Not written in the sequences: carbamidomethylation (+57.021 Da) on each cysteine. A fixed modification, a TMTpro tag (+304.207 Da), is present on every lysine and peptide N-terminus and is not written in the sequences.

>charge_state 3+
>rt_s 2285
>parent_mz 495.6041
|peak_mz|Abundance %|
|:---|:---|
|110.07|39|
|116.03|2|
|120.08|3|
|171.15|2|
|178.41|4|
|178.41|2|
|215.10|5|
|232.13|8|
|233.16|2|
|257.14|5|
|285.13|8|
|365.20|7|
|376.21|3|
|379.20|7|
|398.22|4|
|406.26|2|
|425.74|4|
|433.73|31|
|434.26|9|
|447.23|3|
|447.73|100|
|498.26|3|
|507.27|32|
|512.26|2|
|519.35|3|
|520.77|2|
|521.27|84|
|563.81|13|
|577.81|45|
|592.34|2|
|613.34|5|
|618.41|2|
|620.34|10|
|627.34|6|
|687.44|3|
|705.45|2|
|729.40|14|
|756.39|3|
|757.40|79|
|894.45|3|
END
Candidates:
- EWHHFLVVN, 0.99
Modified residues: only the fixed ones
Molecular formula: C65[13C]7H102N16[15N]2O16
Cleavages seen: 7 of 8
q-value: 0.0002
Source protein: Phosphatidylethanolamine-binding protein 1 (PEBP1, P30086)
Taxon: Homo sapiens
Peptide ends: one end was not made by the enzyme
Fragment ions:
- y2, 232.13
- b1, 434.26
- b2, 620.34
- b3, 757.40
- b3++, 379.20
- b4, 894.45
- b4++, 447.73
- b5++, 521.27
- b6++, 577.81
- b7++, 627.34
- y1-NH3, 116.03
- y2-NH3, 215.10
- b5-H2O++, 512.26
- a1, 406.26
- a2, 592.34
- a3, 729.40
- int HF-CO, 257.14
- int HF, 285.13
- int HFL, 398.22
- immonium H, 110.07
- immonium F, 120.08

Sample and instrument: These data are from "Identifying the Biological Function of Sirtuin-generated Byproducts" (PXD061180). Sample organism: Homo sapiens. Sample details: strain: HCT116; material: cell lysate; extract: soluble fraction after 48-58 °C heat gradient; multiplexed treatments: water control, O-acetyl-ADP-ribose, ADP-ribose, nicotinamide, NAD, AMP (1 mM each). Enzyme: trypsin. Spectra were recorded on Orbitrap Fusion Lumos using HCD fragmentation.